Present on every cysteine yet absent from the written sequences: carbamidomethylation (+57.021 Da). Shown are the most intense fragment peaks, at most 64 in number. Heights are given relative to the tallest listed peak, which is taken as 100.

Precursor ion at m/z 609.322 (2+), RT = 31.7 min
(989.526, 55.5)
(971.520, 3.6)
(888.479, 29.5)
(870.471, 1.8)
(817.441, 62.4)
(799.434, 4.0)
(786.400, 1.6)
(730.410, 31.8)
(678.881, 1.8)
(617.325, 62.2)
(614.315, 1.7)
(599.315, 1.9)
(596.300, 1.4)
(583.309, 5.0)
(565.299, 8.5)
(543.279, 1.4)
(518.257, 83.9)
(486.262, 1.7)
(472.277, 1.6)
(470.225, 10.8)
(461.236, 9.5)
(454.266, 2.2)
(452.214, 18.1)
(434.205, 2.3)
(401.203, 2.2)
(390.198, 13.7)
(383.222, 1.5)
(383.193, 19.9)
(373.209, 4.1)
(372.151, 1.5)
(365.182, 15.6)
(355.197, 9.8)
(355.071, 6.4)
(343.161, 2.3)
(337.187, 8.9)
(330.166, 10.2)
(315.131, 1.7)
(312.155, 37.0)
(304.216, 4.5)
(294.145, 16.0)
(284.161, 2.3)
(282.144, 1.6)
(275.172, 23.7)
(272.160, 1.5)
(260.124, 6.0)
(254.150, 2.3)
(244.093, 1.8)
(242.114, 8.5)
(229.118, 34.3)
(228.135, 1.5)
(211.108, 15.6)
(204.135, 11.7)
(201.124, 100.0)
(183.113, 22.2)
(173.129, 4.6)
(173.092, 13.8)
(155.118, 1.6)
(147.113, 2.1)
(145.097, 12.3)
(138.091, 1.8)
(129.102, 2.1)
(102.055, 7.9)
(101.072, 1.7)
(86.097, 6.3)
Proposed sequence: EVTASLVGADAGK
Certainty: 99%
PTMs: none; Chemical formula: C51H88N14O20; Theoretical neutral mass: 1216.6299 Da; Matched intensity: 83%; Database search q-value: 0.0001; Species: Synechocystis sp.; Observed mass: 1216.629 Da; Residues the ladder does not order: E1-V2
Annotation: 147.113 y1; 204.135 y2; 275.172 y3; 390.198 y4; 461.236 y5; 518.257 y6; 617.325 y7; 730.410 y8; 817.441 y9; 888.479 y10; 989.526 y11; 229.118 b2; 330.166 b3; 401.203 b4; 129.102 y1-H2O; 599.315 y7-H2O; 799.434 y9-H2O; 870.471 y10-H2O; 971.520 y11-H2O; 486.262 y11-H2O++; 211.108 b2-H2O; 312.155 b3-H2O; 383.193 b4-H2O; 470.225 b5-H2O; 583.309 b6-H2O; 102.055 a1; 201.124 a2; 373.209 a4; 145.097 int TA-CO; 173.092 int TA; 228.135 int VGA; 242.114 int TAS-H2O; 244.093 int GAD; 254.150 int VTA-H2O; 260.124 int TAS; 272.160 int VTA; 315.131 int GADA; 343.161 int VGAD; 86.097 immonium L/I

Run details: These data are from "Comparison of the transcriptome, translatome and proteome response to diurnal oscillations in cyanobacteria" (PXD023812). The sample originates from Synechocystis sp. PCC 6803 substr. GT-I. Sample conditions: strain: PCC 6803 substrain GT-I; material: cells; medium: BG-11; setting: turbidostat photobioreactor, artificial day-night light regime, 7% CO2. Digestion protease: trypsin. The fragmentation method was HCD, and the measurements were made on Q Exactive HF.